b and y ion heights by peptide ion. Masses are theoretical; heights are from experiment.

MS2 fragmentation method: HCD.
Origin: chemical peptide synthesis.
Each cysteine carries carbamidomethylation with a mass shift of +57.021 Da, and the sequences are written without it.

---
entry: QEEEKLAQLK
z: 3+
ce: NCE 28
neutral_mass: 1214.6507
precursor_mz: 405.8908
Mz: [147.1128,230.1499,258.1085,260.1969,286.6920,350.7394,387.1510,388.2554,414.7085,415.2607,459.2926,479.7820,516.1936,544.3033,572.3766,700.4716,828.4098,829.5142]
I: [290,20,30,290,80,200,20,170,10,120,999,130,20,120,589,100,30,30]
label: ["y1","y4^2+","b2","y2","y5^2+","y6^2+","b3","y3","b7^2+","y7^2+","y4","y8^2+","b4","y9^2+","y5","y6","b7","y7"]

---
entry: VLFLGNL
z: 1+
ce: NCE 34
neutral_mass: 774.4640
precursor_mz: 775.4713
Mz: [213.1598,246.1448,303.1663,360.2282,416.2504,473.3122,530.3337,563.3188,644.3766]
I: [919,130,170,999,150,80,50,100,50]
label: ["b2","y2","y3","b3","y4","b4","b5","y5","b6"]

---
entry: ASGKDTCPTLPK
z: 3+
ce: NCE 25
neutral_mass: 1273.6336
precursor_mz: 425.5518
Mz: [147.1128,159.0764,244.1656,278.1787,280.6374,357.2496,358.1940,360.6527,458.2973,459.2198,459.7029,516.2449,530.2788,555.3501,558.7896,560.2675,602.3055,715.3807,720.2981,816.4284,931.4553]
I: [60,260,679,320,10,110,20,20,100,30,10,10,80,899,639,140,999,40,90,70,160]
label: ["y1","b2","y2","y5^2+","b6^2+","y3","y6^2+","b7^2+","y4","b5","b9^2+","b10^2+","y9^2+","y5","y10^2+","b6","y11^2+","y6","b7","y7","y8"]

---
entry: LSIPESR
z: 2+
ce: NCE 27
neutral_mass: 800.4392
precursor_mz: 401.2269
Mz: [175.1190,201.1234,244.6268,262.1510,301.1689,391.1936,488.2463,601.3304,688.3624]
I: [30,130,160,130,60,20,999,140,180]
label: ["y1","b2","y4^2+","y2","y5^2+","y3","y4","y5","y6"]

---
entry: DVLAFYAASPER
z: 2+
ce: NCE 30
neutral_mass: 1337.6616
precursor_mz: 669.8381
Mz: [175.1190,215.1026,328.1867,399.2238,401.2143,488.2463,546.2922,559.2834,630.3206,780.3926,793.3839,940.4523,1011.4894,1124.5735]
I: [70,639,689,450,270,420,110,440,689,30,999,969,659,200]
label: ["y1","b2","b3","b4","y3","y4","b5","y5","y6","b7","y7","y8","y9","y10"]

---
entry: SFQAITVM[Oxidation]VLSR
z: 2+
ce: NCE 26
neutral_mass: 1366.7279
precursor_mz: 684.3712
Mz: [175.1190,235.1077,262.1510,363.1663,375.2350,434.2034,467.7731,474.3035,547.2875,567.3210,621.3389,648.3351,720.4073,821.4550,894.4390,934.5390,993.5074,1005.5761,1106.5914,1133.6348]
I: [40,160,190,290,70,559,10,60,160,180,210,50,270,999,10,490,30,519,30,110]
label: ["y1","b2","y2","b3","y3","b4","y8^2+","y4","b5","y10^2+","y5","b6","y6","y7","b8","y8","b9","y9","b10","y10"]

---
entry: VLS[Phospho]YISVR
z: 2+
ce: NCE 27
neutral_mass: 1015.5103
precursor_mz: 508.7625
Mz: [175.1190,213.1598,237.6554,274.1874,319.1870,361.2194,380.1581,459.2282,474.3035,543.2214,637.3668,804.3652,917.4492]
I: [110,539,10,60,20,589,150,210,549,10,450,999,80]
label: ["y1","b2","y4^2+","y2","y5^2+","y3","b3","y7^2+","y4","b4","y5","y6","y7"]

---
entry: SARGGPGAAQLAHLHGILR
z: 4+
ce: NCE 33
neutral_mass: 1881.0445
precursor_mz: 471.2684
Mz: [158.0924,175.1190,215.1139,263.6403,282.5083,288.2030,292.1510,298.1874,315.1775,327.6695,343.8820,354.7294,363.1881,401.2871,410.2473,423.2589,427.2174,429.2205,458.3085,458.7774,483.7594,515.3195,575.3324,579.3488,583.2947,595.3674,614.8673,650.3859,654.3318,678.8966,708.4515,725.3689,845.5104,853.4275,916.5475,1029.6316,1037.5487]
I: [20,180,20,30,30,70,80,80,30,310,20,50,120,40,30,509,30,420,420,480,20,599,30,240,799,769,360,90,999,170,509,300,260,120,210,50,20]
label: ["b3^2+","y1","b5^2+","b6^2+","y7^3+","y2","b7^2+","y5^2+","b3","b8^2+","y9^3+","y6^2+","b9^2+","y3","y11^3+","y7^2+","b10^2+","b5","y4","y8^2+","b11^2+","y9^2+","y17^3+","y10^2+","b7","y5","y11^2+","y12^2+","b8","y13^2+","y6","b9","y7","b10","y8","y9","b12"]

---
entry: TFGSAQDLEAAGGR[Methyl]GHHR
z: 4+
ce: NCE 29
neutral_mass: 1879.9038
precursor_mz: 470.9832
Mz: [175.1190,249.1234,306.1448,311.5022,393.1768,395.7126,431.2312,449.2368,464.2140,466.7497,506.2582,531.2710,587.8130,592.2725,645.3265,707.2995,709.3558,744.8744,816.9011,820.3835]
I: [140,90,20,20,30,230,330,20,70,929,10,999,250,20,410,240,110,20,10,20]
label: ["y1","b2","b3","y9^3+","b4","y7^2+","y8^2+","y3","b5","y9^2+","y4","y10^2+","y11^2+","b6","y12^2+","b7","y13^2+","y14^2+","y16^2+","b8"]

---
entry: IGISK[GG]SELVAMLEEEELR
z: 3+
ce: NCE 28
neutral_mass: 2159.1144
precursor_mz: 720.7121
Mz: [171.1128,175.1190,284.1969,288.2030,371.2289,415.2243,417.2456,459.2324,471.7664,521.3006,524.7526,546.2882,556.8192,560.2712,609.8054,613.3668,622.3394,675.3308,678.8814,700.3988,743.4027,804.3734,829.4414,917.4575,938.9697,942.5255,995.5117,1024.0225,1041.5939,1048.4979,1112.6310,1119.5350,1218.6035,1243.6715,1331.6875,1356.7555]
I: [50,100,50,120,30,30,90,70,90,120,70,180,240,30,20,80,80,490,40,20,30,999,200,719,50,320,20,40,190,420,290,450,80,150,20,20]
label: ["b2","y1","b3","y2","b4","b7^2+","y3","y7^2+","b8^2+","b9^2+","y8^2+","y4","b10^2+","y9^2+","y10^2+","b5","b11^2+","y5","b12^2+","b6","b13^2+","y6","b7","y7","y15^2+","b8","y16^2+","y17^2+","b9","y8","b10","y9","y10","b11","y11","b12"]

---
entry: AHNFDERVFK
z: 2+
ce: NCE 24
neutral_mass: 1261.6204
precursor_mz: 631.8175
Mz: [147.1128,209.1033,294.1812,323.1462,393.2496,435.6963,470.2146,485.2305,527.7695,549.3508,558.7647,585.2416,596.2989,678.3933,714.2842,793.4203,870.3853,940.4887,969.4537,1054.5316,1116.5221]
I: [90,979,100,200,30,10,70,90,70,60,330,220,470,280,50,130,30,270,90,999,110]
label: ["y1","b2","y2","b3","y3","b7^2+","b4","b8^2+","y8^2+","y4","b9^2+","b5","y9^2+","y5","b6","y6","b7","y7","b8","y8","b9"]

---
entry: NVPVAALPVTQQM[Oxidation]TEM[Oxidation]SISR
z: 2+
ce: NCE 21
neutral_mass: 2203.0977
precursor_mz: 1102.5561
Mz: [175.1190,214.1186,262.1510,311.1714,410.2398,462.2671,481.2769,552.3140,609.3025,665.3981,738.3451,762.4509,770.3607,826.9028,839.3928,861.5193,897.9399,962.5670,986.4282,996.0004,1045.5347,1090.6255,1114.4867,1218.6841,1242.5453,1343.5930,1442.6614,1539.7141,1652.7982,1723.8353,1990.9937]
I: [37,37,75,12,50,37,75,237,25,774,12,12,87,37,25,62,50,25,25,999,25,25,37,12,37,75,12,774,75,50,12]
label: ["y1","b2","y2","b3","b4","y4","b5","b6","y5","b7","y6","b8","y13^2+","y14^2+","y7","b9","y16^2+","b10","y8","y18^2+","y19^2+","b11","y9","b12","y10","y11","y12","y13","y14","y15","y18"]

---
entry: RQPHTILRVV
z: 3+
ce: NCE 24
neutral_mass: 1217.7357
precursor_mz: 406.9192
Mz: [118.0863,217.1547,260.1429,285.1670,300.2156,310.6668,350.7394,367.2088,373.2558,382.2197,419.2689,423.7509,467.7953,486.3398,501.8014,519.2786,551.3356,599.4239,620.3263,700.4716,837.5305,934.5833]
I: [120,10,879,110,20,759,80,110,70,90,30,20,70,999,20,529,50,839,50,919,20,20]
label: ["y1","y2","b4^2+","b2","y5^2+","b5^2+","y6^2+","b6^2+","y3","b3","y7^2+","b7^2+","y8^2+","y4","b8^2+","b4","b9^2+","y5","b5","y6","y7","y8"]

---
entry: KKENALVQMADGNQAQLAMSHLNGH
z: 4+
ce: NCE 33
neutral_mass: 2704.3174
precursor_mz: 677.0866
Mz: [129.1022,156.0768,213.0982,257.1972,289.1457,327.1411,332.6617,342.7056,386.2398,392.2398,398.1819,433.7005,440.2252,456.2691,490.2426,493.2370,500.2827,521.7893,557.3079,571.3198,577.2841,589.7904,614.8214,653.8197,664.3162,684.4039,700.3536,710.8411,712.3422,739.3519,764.3828,783.4723,795.3566,796.8654,799.9014,832.3839,866.3937,897.9042,911.5309,979.4778,1107.5364,1178.5735]
I: [450,999,170,60,30,230,30,100,20,70,30,60,170,140,50,10,30,40,40,140,180,80,40,30,270,280,50,30,30,100,40,240,220,80,20,130,310,40,100,180,60,80]
label: ["b2^2+","y1","y2","b2","y5^2+","y3","y6^2+","b6^2+","b3","b7^2+","y7^2+","y8^2+","y4","b8^2+","y9^2+","y14^3+","b4","b9^2+","b10^2+","b5","y5","y11^2+","b11^2+","y12^2+","y6","b6","b13^2+","y13^2+","y20^3+","y14^2+","b14^2+","b7","y7","y15^2+","b15^2+","y16^2+","y8","y17^2+","b8","y9","y10","y11"]